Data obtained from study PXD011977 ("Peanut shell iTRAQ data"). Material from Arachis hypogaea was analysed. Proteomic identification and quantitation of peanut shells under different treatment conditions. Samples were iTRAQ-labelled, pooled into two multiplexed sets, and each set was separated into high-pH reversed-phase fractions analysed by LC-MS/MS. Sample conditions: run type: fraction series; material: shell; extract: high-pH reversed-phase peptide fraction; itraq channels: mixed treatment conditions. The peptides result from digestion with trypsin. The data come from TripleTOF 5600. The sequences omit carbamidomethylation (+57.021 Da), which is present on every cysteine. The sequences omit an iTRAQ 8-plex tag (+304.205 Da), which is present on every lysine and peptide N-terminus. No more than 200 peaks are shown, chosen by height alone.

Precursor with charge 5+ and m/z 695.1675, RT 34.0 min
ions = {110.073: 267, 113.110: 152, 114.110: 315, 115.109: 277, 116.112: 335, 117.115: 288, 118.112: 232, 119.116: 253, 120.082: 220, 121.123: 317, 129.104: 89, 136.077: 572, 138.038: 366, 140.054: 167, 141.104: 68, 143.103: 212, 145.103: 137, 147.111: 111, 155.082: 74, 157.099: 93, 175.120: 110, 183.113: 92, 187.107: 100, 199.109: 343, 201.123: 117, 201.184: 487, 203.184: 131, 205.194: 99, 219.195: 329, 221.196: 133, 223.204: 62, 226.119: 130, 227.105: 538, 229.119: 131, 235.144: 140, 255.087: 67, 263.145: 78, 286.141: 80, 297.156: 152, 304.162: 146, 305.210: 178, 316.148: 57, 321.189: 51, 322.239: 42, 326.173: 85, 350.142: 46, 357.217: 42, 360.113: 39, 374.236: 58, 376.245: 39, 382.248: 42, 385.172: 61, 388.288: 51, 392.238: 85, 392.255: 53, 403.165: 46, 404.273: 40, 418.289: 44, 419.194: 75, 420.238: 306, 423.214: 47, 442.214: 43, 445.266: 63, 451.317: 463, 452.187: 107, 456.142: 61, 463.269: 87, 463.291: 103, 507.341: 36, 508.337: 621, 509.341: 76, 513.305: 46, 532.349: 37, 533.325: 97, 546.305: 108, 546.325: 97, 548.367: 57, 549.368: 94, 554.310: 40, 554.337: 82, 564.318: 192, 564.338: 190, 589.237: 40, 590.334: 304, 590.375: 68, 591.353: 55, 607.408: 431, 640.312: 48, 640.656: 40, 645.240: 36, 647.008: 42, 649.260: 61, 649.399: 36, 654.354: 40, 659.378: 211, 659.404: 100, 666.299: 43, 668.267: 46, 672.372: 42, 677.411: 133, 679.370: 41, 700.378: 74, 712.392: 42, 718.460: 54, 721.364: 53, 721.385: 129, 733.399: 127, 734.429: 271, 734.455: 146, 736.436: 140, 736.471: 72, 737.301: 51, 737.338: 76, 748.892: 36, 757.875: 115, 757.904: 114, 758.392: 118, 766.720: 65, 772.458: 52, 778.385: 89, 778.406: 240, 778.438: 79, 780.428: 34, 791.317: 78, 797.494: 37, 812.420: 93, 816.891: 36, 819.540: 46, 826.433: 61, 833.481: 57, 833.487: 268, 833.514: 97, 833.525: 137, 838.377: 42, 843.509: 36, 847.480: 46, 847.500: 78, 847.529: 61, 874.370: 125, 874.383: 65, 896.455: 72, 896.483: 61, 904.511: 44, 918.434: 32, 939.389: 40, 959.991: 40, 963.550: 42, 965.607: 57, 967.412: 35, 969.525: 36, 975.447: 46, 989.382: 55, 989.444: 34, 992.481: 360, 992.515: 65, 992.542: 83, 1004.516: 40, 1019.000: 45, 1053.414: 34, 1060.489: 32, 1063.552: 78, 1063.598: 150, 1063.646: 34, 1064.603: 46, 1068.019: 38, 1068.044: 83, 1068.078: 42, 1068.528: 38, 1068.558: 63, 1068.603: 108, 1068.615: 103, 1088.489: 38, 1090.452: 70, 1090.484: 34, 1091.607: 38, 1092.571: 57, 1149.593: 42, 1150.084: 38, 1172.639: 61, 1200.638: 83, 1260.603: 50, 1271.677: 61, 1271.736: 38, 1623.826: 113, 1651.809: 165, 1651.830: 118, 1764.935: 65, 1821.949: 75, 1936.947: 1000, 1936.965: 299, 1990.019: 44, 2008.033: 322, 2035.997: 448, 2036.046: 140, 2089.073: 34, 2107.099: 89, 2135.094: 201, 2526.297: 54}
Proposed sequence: SATIGITDHAQDHLGDVVYVELPEVGK - 0.99
Mods: only the fixed ones; Elemental formula: C140[13C]14H247N39[15N]2O49; Calculated monoisotopic mass: 3470.8507 Da; Precursor error: -14.3 ppm; Share of listed intensity explained: 37%; Protein match: Glycine cleavage system H protein (Ahy_A04g020187, A0A445DHE6); Precursor neutral mass: 3470.801 Da
Peaks accounted for: [(110.073, "H immonium"), (113.110, "reporter ion"), (114.110, "reporter ion"), (115.109, "reporter ion"), (116.112, "reporter ion"), (117.115, "reporter ion"), (118.112, "reporter ion"), (119.116, "reporter ion"), (121.123, "reporter ion"), (136.077, "Y immonium"), (286.141, "int(LGD)"), (305.210, "tag ion"), (392.238, "b1"), (445.266, "b2-H2O"), (451.317, "y1"), (452.187, "int(DHAQ)"), (463.291, "b2"), (508.337, "y2"), (509.341, "y2 M+1"), (546.325, "b3-H2O"), (564.338, "b3"), (590.375, "y3-NH3"), (607.408, "y3"), (659.404, "b4-H2O"), (677.411, "b4"), (700.378, "b11++"), (734.429, "b5"), (736.436, "y4"), (748.892, "b12-H2O++"), (757.904, "b12++"), (766.720, "b19+++"), (826.433, "b13++"), (833.514, "y5"), (847.529, "b6"), (959.991, "b16-H2O++"), (1063.598, "b8"), (1064.603, "b8 M+1"), (1068.044, "b18++"), (1092.571, "y17-NH3++"), (1149.593, "b19++"), (1200.638, "b9"), (1271.677, "b10"), (1651.830, "b13"), (1764.935, "b14"), (1821.949, "b15"), (1936.965, "b16"), (2008.033, "a17"), (2036.046, "b17"), (2107.099, "a18"), (2135.094, "b18"), (2526.297, "b21")]